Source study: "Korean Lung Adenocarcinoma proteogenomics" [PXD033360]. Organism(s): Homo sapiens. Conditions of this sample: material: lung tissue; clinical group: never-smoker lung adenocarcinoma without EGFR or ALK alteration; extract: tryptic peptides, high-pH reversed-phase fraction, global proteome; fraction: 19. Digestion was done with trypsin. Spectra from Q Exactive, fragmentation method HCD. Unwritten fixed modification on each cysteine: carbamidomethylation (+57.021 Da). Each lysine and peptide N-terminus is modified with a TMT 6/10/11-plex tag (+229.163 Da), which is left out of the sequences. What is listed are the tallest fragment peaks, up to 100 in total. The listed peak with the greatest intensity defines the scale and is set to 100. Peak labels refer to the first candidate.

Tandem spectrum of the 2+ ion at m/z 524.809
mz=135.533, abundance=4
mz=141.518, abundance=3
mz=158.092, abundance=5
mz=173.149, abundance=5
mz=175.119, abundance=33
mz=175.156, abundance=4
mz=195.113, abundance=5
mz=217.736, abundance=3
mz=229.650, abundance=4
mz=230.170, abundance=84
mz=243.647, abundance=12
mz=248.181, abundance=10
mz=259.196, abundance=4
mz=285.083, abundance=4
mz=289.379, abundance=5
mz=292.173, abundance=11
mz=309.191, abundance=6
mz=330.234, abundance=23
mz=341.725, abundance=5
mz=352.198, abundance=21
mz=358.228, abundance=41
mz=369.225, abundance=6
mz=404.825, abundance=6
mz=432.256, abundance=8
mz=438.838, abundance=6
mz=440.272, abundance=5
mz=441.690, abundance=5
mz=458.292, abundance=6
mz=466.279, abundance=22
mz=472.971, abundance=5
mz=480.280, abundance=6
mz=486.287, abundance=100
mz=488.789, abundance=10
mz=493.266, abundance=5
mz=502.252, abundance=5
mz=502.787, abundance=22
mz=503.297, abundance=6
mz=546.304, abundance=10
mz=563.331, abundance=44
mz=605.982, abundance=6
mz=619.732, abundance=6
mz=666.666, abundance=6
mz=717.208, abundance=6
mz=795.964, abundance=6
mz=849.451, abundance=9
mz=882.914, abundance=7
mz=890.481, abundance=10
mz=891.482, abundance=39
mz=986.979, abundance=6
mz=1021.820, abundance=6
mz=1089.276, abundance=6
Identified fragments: 175.12 = y1 | 369.23 = y3 | 466.28 = y4 | 563.33 = y5 | 358.23 = b1 | 486.29 = b2 | 158.09 = y1-NH3 | 352.20 = y3-NH3 | 546.30 = y5-NH3 | 330.23 = a1 | 458.29 = a2 | 195.11 = int. PP | 230.17 = tag ion
Ranked matches:
#1 QQPPPPR, high
PTMs: only the fixed ones
Bond coverage: 5 of 6
Order taken from the database: none